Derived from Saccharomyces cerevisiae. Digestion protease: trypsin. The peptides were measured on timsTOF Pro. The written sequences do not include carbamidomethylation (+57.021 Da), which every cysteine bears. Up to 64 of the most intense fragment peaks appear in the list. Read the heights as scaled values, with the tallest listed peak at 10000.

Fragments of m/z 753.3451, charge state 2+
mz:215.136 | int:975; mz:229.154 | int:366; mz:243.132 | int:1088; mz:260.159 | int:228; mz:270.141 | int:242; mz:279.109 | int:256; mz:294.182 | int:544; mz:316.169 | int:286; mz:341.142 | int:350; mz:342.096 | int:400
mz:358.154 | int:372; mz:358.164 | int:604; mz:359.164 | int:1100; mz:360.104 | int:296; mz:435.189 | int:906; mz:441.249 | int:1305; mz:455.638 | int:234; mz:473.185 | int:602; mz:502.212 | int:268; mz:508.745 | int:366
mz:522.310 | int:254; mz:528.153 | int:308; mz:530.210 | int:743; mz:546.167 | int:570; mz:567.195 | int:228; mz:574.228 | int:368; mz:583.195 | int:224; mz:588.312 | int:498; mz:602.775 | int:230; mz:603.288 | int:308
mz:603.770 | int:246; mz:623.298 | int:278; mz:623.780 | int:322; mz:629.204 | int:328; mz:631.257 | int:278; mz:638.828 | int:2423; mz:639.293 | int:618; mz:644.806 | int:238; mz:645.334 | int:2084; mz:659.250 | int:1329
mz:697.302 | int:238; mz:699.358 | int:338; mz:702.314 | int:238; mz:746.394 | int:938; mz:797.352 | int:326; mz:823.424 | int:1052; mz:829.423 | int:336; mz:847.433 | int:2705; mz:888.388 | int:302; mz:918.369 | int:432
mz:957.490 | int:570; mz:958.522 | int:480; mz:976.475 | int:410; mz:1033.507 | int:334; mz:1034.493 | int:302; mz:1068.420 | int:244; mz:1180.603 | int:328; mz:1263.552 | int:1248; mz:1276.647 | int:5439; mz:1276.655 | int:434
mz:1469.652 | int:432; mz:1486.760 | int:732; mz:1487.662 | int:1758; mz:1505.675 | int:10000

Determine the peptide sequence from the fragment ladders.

The 2+ precursor at m/z 753.3451 corresponds to a neutral mass of 1504.676 Da.

y ions: C-terminus first, starting mass water plus a proton (19.018):
y2 294.182: +275.164 = maybe F + K; order not shown
y3 441.249: +147.067 = F
y4 588.312: +147.063 = F
y5 645.334: +57.022 = G
y6 746.394: +101.060 = T
y7 847.433: +101.039 = T
y8 976.475: +129.042 = E
y9 1033.507: +57.032 = G
y11 1263.552: +230.045 = maybe D + D
Difference between MH+ and the last y ion: 242.13 = maybe E + L/I, or K + N; order not shown

The b series goes from the N-terminus, and its starting value is a proton (1.007):
b2 243.132: +242.125 = maybe E + L/I, or K + N; order not shown
b3 358.164: +115.032 = D
b4 473.185: +115.021 = D
b5 530.210: +57.025 = G
b6 659.250: +129.040 = E
b? 918.369: +259.119 = maybe C(+57.02) + V, or K + M, or M + Q; order not shown

That gives <242.125>DDGETTGFF<275.164>; these steps do not settle the rest.

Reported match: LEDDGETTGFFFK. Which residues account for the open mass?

LE weighs 242.127, for the gap of 242.125.
FK weighs 275.163, for the gap of 275.164.
Whole peptide: calculated 1504.672 Da, measured 1504.676.

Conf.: 99%
Assigned peaks: 294.182 y2 +FK, 441.249 y3 +F, 588.312 y4 +F, 645.334 y5 +G, 746.394 y6 +T, 847.433 y7 +T, 976.475 y8 +E, 1033.507 y9 +G, 1263.552 y11 +DD, 243.132 b2 +LE, 358.164 b3 +D, 473.185 b4 +D, 530.210 b5 +G, 659.250 b6 +E, 918.369 b9 +TTG, 829.423 y7-18, 508.745 y9-17^2+, 215.136 a2, 502.212 a5, 631.257 a6, 1505.675 parent, 342.096 int(EDD-18), 360.104 int(EDD)